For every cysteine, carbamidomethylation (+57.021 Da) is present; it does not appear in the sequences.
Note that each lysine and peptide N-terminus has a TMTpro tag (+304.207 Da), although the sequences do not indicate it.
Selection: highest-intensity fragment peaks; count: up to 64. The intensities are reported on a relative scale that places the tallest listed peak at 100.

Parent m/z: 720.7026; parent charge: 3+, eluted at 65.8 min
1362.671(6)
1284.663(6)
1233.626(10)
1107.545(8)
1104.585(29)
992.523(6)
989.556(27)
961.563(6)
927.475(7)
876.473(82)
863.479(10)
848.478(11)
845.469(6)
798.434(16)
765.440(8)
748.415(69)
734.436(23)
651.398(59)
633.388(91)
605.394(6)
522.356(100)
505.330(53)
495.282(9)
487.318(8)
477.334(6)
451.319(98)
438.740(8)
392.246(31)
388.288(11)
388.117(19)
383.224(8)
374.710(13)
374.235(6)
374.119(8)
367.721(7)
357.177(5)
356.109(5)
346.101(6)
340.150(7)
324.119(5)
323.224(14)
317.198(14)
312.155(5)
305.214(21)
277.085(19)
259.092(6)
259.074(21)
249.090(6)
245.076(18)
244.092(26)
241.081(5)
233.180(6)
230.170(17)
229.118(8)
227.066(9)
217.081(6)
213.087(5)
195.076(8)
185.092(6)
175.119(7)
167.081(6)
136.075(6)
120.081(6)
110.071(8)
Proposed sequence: SLQDQLDEEM(+15.99)EAK
Confidence in the match: very high
PTMs: oxidation on M10 | Calculated mass: 2159.0913 Da | Precursor error: -2.5 ppm | Matched intensity: 81% | Backbone bonds with an ion: 12 of 12 | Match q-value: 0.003 | Protein match: Myosin-11 (MYH11, P35749) | Organism: Homo sapiens | Observed mass: 2159.086 Da | Residues the ladder does not order: none
Peak assignments: 217.081 DE-CO internal, 227.066 DE-H2O internal, 229.118 LD internal, 241.081 EE-H2O internal, 244.092 QD internal, 245.076 DE internal, 249.090 EM(+15.99)-CO internal, 259.074 EM(+15.99)-H2O internal, 259.092 EE internal, 277.085 EM(+15.99) internal, 305.214 cleaved tag, 317.198 y3-H2O(2+), 356.109 DEE-H2O internal, 357.177 LQD internal, 374.119 DEE internal, 392.246 b1, 451.319 y1, 477.334 a2, 487.318 b2-H2O, 505.330 b2, 522.356 y2, 605.394 a3, 633.388 b3, 651.398 y3, 734.436 y4-CH4SO, 748.415 b4, 798.434 y4, 848.478 a5, 863.479 y5-CH4SO, 876.473 b5, 927.475 y5, 961.563 a6, 989.556 b6, 992.523 y6-CH4SO, 1104.585 b7, 1107.545 y7-CH4SO, 1233.626 b8, 1362.671 b9

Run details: Origin (species): Homo sapiens. Proteolytic enzyme: trypsin. Fragmentation by HCD; spectra measured on Orbitrap Exploris 480.